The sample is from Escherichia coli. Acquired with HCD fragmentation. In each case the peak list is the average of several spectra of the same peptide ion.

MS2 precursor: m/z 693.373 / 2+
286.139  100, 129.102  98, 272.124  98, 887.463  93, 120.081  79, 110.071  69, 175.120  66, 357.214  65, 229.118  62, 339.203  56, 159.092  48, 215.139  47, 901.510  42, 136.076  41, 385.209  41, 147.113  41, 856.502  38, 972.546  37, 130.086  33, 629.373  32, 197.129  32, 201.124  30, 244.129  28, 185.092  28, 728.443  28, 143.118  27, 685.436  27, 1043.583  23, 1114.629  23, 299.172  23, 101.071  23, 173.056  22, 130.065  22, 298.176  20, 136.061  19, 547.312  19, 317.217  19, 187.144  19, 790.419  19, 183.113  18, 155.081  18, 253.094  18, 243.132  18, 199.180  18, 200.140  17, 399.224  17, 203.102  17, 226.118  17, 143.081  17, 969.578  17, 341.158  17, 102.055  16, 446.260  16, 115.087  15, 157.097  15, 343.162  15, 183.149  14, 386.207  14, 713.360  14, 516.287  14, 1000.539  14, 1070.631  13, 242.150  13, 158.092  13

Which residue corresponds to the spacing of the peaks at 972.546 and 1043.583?
The spacing comes out at 71.037. That corresponds to alanine (A), residue mass 71.037.

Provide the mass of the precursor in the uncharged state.
1384.731 Da [(m/z − 1.00728) × 2].

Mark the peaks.
175.120 y1 +R, 685.436 y6, 901.510 y8 +SE, 972.546 y9 +A, 1043.583 y10 +A, 1114.629 y11 +A, 173.056 b2 +DG, 272.124 b3 +V, 343.162 b4 +A, 158.092 y1-NH3, 244.129 a3, 242.150 int. VAA, 299.172 int. GVAA, 102.055 immonium E

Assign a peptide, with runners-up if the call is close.
DGVAAASEAVNLLR
Estimated confidence: 0.99

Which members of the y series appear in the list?
y1, y6, y8, y9, y10 and y11.

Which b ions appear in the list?
b2, b3 and b4.